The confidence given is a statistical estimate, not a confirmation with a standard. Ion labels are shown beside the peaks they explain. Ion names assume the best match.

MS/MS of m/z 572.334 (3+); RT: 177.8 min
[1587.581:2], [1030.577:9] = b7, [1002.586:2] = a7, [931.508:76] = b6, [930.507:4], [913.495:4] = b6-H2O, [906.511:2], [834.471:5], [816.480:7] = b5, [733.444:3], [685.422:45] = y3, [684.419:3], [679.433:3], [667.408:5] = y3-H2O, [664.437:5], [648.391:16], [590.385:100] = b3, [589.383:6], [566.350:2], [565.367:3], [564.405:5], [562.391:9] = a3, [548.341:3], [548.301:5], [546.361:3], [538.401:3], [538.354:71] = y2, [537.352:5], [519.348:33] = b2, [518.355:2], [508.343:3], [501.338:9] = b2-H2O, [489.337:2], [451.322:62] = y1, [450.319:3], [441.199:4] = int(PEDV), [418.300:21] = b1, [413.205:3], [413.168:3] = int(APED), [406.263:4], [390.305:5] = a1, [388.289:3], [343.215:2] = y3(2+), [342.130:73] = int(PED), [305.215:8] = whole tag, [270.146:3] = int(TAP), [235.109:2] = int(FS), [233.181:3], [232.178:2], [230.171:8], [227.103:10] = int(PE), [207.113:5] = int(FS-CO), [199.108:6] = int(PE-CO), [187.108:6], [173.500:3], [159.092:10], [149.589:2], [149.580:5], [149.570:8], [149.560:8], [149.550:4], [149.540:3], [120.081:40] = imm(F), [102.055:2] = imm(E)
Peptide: [+304.2071]-LTAPEDVFSK[+304.2071]
Conf.: 99%
Chemical formula: C66[13C]14H129N13[15N]4O23
Intensity explained: 79%
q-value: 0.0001
Source protein: MKIAA0225 protein (Nup205, Q6ZQG1)
Protein positions: 1511-1520
Organism: Mus musculus
Neutral mass: 1713.980 Da

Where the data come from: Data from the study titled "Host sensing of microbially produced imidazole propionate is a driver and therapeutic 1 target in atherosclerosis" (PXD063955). Source species: Mus musculus. Peptides were produced with trypsin as the protease. Spectra from Orbitrap Fusion, fragmentation method HCD.